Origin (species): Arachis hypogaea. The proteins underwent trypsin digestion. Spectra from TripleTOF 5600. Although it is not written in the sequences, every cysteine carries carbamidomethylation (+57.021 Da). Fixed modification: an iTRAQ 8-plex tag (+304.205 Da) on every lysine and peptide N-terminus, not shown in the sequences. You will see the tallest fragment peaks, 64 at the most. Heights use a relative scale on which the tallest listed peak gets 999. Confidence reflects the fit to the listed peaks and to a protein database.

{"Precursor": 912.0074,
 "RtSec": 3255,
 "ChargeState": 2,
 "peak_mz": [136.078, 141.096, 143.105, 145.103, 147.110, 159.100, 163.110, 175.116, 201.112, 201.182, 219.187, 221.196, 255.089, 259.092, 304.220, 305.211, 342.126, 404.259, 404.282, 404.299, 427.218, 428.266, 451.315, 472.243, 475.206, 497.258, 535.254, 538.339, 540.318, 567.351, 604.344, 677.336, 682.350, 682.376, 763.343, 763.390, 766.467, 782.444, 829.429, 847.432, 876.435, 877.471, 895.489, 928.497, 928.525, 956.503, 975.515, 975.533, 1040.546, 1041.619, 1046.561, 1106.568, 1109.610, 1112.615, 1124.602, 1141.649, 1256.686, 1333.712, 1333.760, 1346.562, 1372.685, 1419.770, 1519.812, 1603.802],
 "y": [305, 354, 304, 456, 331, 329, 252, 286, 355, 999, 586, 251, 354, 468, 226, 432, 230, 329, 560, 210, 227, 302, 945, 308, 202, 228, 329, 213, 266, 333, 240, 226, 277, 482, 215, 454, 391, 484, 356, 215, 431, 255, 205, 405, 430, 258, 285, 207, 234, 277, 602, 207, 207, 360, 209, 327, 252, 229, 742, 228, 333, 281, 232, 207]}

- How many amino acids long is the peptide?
  10 amino acid residues.

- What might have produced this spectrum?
  VYDFVLAMEK - secure, 99%

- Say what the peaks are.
  * 136.078 = imm Y
* 305.211 = whole tag
* 404.282 = b1
* 451.315 = y1
* 567.351 = b2
* 682.376 = b3
* 782.444 = y4
* 829.429 = b4
* 928.497 = b5
* 1112.615 = b7
* 1141.649 = y7
* 1256.686 = y8
* 1372.685 = b9
* 1419.770 = y9

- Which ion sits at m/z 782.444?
  At m/z 782.444 the ion is y4, which denotes the last 4 residues (AMEK), charge 1+.